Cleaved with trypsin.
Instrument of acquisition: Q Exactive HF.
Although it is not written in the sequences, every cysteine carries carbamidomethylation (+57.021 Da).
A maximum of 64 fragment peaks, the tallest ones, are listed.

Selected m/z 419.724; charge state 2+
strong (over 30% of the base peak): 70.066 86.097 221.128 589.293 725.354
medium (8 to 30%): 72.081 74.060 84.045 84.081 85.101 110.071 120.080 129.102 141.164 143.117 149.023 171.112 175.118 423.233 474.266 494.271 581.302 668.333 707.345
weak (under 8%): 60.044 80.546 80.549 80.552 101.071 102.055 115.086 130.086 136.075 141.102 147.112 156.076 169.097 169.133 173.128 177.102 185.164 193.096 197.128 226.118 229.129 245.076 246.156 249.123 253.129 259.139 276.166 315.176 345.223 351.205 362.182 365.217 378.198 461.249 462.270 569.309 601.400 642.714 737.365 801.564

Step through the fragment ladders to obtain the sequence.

Precursor neutral mass is 837.433 Da (m/z 419.724, charge state 2+).

y ions: C-terminus first, starting mass water plus a proton (19.018):
y1 175.118: +156.100 = R
y2 276.166: +101.048 = T
y3 423.233: +147.067 = F
y4 494.271: +71.038 = A
y5 581.302: +87.031 = S
y6 668.333: +87.031 = S
y7 725.354: +57.021 = G
Step from the last y ion to MH+: 113.09 = L/I

LGSSAFTR matches; calculated mass 837.434 Da. The masses do not tell L from I, so that choice is not read from the ladders.

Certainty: 0.99
Matched peaks:
imm(S)	60.044
imm(T)	74.060
imm(L/I)	86.097
imm(F)	120.080
a2	143.117
b2	171.112
y1	175.118
y2-NH3	259.139
y2	276.166
y3	423.233
y4	494.271
y5	581.302
y6	668.333
y7-H2O	707.345
y7	725.354